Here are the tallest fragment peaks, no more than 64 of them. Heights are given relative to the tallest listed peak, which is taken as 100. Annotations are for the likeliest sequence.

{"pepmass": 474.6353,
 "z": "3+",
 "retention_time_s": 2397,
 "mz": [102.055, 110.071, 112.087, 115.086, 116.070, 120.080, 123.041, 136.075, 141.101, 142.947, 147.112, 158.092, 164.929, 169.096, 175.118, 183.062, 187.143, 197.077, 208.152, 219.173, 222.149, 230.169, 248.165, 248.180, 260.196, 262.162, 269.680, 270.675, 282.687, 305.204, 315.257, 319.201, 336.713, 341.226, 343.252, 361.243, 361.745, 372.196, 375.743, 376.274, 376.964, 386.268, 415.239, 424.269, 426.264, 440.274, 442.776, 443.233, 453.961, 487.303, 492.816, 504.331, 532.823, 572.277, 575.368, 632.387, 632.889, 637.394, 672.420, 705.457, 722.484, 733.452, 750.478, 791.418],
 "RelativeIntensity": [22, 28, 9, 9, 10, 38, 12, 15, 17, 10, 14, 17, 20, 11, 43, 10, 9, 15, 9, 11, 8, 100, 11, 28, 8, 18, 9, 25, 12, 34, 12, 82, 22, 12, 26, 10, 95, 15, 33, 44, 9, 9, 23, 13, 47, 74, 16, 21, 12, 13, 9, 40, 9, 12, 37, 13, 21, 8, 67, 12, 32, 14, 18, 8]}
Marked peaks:
mz,ion
376.274,y1 +K[TMT6plex]
504.331,y2 +Q
575.368,y3 +A
672.420,y4 +P
336.713,y4^2
386.268,b1 +[TMT6plex]-R
222.149,b2^2 +G
270.675,b3^2 +P
637.394,b4 +P
319.201,b4^2
750.478,b5 +L
375.743,b5^2
424.269,b6^2 +P
487.303,y2-17
426.264,b2-17
262.162,b3-17^2
733.452,b5-17
722.484,a5
112.087,immonium R-17
230.169,whole tag
Interpretation: [TMT6plex]-RGPPLPAQK[TMT6plex] (99%)
Mods: a TMT 6/10/11-plex tag on the N-terminus and a TMT 6/10/11-plex tag on K9 | Formula: C59[13C]8H114N16[15N]2O15 | Intensity explained: 44% | Bonds covered: 8 of 8 | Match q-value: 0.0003 | Taxon: Mus musculus | Residues whose order the peaks leave open: none

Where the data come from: Sample source (organism): Mus musculus. Sample conditions: material: CD4+ T cell blasts; extract: streptavidin affinity purification; mixed: p110δ-AviTag vs control pull-down, unstimulated vs TCR-stimulated. Digestion enzyme: trypsin. Acquired on Q Exactive Plus with HCD.